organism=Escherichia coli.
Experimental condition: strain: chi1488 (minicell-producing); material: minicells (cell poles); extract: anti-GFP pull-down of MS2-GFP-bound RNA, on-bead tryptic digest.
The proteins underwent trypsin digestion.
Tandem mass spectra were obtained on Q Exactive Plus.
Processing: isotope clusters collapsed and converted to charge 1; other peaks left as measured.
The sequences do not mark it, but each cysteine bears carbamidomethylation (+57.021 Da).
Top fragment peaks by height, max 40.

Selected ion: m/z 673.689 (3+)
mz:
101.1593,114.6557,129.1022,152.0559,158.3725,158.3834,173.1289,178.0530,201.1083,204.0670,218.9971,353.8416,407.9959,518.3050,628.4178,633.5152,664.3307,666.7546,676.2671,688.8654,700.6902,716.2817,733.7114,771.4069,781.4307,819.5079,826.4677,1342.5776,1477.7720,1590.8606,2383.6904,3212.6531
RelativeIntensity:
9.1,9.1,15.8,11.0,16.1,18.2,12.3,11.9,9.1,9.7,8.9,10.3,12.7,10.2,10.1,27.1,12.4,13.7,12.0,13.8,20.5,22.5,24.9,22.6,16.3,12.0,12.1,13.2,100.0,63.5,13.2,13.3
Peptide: GELEITDINRIYLEQGR - about even
Fragment assignments:
688.8654  y11 2+
1477.7720  y12
1590.8606  y13